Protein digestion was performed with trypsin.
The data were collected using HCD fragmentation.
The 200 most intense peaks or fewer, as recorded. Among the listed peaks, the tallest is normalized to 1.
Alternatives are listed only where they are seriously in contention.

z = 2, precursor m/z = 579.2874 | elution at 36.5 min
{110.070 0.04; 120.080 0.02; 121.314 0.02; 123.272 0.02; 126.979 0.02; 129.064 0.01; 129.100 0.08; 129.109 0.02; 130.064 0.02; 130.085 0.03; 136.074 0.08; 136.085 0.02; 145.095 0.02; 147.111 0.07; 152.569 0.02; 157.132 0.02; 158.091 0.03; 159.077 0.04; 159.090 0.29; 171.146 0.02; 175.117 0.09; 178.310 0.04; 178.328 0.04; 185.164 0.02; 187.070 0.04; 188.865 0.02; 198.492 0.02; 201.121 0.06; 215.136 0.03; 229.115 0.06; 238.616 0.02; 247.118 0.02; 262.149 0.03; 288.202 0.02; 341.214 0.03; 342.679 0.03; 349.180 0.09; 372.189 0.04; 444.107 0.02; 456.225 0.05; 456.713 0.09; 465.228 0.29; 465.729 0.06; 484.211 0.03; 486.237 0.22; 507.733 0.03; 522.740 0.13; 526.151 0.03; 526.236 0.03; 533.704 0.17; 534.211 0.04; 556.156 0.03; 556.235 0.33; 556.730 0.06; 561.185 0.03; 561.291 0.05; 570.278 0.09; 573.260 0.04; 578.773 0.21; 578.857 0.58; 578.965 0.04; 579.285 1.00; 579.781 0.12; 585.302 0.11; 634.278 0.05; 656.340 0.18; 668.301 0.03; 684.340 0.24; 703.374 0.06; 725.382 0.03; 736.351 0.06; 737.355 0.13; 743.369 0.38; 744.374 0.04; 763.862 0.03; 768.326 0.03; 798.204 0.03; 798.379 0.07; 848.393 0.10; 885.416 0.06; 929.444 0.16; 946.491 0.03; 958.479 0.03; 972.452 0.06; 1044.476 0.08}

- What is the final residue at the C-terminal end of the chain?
  Arginine, i.e. R.

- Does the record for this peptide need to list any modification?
  No, none to report.

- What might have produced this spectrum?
  LDWSAVHSSR
Probability correct: 99%

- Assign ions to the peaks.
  [(175.117, "y1"), (262.149, "y2"), (349.180, "y3"), (486.237, "y4"), (585.302, "y5"), (656.340, "y6"), (743.369, "y7"), (372.189, "y7 2+"), (929.444, "y8"), (465.228, "y8 2+"), (1044.476, "y9"), (522.740, "y9 2+"), (229.115, "b2"), (573.260, "b5"), (158.091, "y1-NH3"), (456.225, "y8-H2O 2+"), (456.713, "y8-NH3 2+"), (484.211, "b4-H2O"), (201.121, "a2"), (570.278, "precursor-H2O 2+"), (579.285, "precursor 2+"), (110.070, "imm. H"), (159.090, "imm. W"), (465.729, "y8 2+ iso1"), (744.374, "y7 iso1")]
Likely also present: DASSNPAC[Nethylmaleimide]IR, 2+, precursor 579.76. Ions: b2 187.070, y2 288.202, y5 684.340, y6 798.379, y7 885.416, y8 972.452